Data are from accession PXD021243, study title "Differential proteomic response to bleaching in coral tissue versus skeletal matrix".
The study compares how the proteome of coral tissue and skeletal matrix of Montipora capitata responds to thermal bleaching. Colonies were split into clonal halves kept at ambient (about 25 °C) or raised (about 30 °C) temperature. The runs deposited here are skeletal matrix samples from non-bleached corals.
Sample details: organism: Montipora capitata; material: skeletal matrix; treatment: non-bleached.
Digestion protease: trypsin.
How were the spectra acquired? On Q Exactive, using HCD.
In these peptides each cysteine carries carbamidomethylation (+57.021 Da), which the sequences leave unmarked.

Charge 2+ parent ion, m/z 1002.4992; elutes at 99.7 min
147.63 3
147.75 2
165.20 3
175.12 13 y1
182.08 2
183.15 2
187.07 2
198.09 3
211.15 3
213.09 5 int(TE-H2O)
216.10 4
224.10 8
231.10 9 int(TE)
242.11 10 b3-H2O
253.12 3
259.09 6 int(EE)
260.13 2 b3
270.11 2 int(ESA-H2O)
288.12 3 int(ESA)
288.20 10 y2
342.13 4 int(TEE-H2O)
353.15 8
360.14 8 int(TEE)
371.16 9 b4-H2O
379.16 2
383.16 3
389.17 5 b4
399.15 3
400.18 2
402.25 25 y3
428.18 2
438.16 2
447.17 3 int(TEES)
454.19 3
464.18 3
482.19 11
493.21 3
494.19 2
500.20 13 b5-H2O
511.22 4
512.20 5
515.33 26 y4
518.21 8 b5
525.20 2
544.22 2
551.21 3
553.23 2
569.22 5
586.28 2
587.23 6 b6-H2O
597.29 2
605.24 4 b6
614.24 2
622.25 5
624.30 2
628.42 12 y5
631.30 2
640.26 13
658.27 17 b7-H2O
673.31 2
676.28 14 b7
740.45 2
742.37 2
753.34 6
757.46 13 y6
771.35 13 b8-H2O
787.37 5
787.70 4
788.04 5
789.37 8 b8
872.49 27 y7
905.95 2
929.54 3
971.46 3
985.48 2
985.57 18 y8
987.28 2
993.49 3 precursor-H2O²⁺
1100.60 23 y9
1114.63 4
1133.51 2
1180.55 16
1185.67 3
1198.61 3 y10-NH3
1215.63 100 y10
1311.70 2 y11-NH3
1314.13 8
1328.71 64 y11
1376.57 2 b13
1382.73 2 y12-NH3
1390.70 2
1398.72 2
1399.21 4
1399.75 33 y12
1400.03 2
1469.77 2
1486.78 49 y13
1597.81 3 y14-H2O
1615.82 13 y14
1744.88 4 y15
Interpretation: GTTEESAIDDLDEILNIR 0.99
Precursor mass error: +7.2 ppm
Share of listed intensity explained: 74%
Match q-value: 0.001
Specificity: one end was not made by the enzyme